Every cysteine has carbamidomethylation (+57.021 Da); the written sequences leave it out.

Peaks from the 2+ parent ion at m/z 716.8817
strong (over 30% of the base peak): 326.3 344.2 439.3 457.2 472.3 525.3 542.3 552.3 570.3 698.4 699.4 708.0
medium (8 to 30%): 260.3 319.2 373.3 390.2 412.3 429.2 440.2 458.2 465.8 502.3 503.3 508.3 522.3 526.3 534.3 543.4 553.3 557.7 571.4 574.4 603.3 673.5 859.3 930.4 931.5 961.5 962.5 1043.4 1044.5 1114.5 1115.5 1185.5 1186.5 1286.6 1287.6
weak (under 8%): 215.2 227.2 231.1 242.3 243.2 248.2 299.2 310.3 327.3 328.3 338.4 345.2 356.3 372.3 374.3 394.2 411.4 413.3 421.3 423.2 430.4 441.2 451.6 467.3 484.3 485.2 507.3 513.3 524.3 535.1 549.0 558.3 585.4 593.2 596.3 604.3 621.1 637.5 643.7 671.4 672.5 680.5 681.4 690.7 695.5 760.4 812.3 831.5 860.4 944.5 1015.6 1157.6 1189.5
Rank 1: SRLDCQVALAATK [99%]
Modifications: only the fixed ones | Calculated monoisotopic mass: 1431.7504 Da | Cleavages seen: 9 of 12
Peak annotations:
b2-NH3+ 227.2
y2-NH3+ 231.1
y2+ 248.2
y3+ 319.2
y4+ 390.2
b8++ 465.8
b4+ 472.3
y5+ 503.3
b9++ 522.3
b10++ 557.7
y6+ 574.4
y12++ or y7+ 673.5
precursor-H2O++ 708.0
b6+ 760.4
b7+ 859.3
b7+ M+1 860.4
b8+ 930.4
b8+ M+1 931.5
y9-NH3+ 944.5
y9+ 961.5
y9+ M+1 962.5
b9+ 1043.4
b9+ M+1 1044.5
b10+ 1114.5
b10+ M+1 1115.5
b11+ 1185.5
b11+ M+1 1186.5
y11+ 1189.5
b12+ 1286.6
b12+ M+1 1287.6

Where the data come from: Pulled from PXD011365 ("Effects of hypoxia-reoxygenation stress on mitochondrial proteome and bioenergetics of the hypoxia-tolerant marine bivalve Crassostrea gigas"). The origin of the sample is Magallana gigas. Conditions of this sample: material: gill mitochondria; extract: phosphoprotein-enriched mitochondrial proteins. The enzyme used for digestion was trypsin. Expect fragment mass errors of up to 0.5 m/z.